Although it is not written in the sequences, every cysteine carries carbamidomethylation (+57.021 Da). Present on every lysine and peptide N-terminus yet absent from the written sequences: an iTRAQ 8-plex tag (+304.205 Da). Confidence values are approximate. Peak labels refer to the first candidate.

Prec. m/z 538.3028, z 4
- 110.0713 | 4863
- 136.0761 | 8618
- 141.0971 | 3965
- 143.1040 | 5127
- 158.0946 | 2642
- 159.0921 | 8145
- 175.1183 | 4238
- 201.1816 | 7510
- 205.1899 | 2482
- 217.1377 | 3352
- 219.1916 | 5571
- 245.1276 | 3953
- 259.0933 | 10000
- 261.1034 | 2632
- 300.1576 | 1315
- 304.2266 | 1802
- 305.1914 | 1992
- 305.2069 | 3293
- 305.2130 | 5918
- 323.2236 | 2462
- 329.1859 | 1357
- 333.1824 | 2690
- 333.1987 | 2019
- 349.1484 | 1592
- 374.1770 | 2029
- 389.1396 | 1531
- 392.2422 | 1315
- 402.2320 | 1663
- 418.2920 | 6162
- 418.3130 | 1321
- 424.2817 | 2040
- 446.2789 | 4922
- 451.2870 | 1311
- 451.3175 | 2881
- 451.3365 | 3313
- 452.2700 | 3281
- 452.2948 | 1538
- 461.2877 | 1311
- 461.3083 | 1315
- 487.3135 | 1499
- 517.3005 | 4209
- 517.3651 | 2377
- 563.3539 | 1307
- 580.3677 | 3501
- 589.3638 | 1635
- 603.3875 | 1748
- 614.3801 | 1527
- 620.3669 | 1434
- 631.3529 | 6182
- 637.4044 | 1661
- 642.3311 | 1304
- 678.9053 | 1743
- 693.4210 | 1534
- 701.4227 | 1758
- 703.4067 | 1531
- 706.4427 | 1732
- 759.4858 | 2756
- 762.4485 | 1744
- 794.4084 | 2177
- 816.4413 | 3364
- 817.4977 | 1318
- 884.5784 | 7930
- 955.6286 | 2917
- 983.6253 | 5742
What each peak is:
| m/z | ion |
|---|---|
| 136.0761 | immonium Y |
| 884.5784 | b2 |
| 631.3529 | y6 |
| 983.6253 | b3 |
| 446.2789 | y4 |
| 175.1183 | y1 |
| 517.3005 | y5 |
| 245.1276 | y2-17 |
| 305.2069 | whole tag |
| 452.2700 | b1 |
| 955.6286 | a3 |
| 333.1824 | y3 |
| 158.0946 | y1-17 |
| 794.4084 | y7 |
| 424.2817 | a1 |
| 678.9053 | b6(2+) |
| 349.1484 | YNA internal |
| 614.3801 | b5(2+) |
Best hit: FKVPFEYNAIASR (0.99)
Modifications: only the fixed ones; Theoretical neutral mass: 2149.2145 Da; Precursor error: -15.1 ppm; Explained intensity: 35%; Backbone bonds with an ion: 10 of 12; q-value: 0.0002; Neutral mass: 2149.182 Da

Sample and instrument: Species sampled: Arachis hypogaea. Conditions of this sample: run type: fraction series; material: shell; extract: high-pH reversed-phase peptide fraction; itraq channels: mixed treatment conditions. The digestion used trypsin. Data acquired on TripleTOF 5600.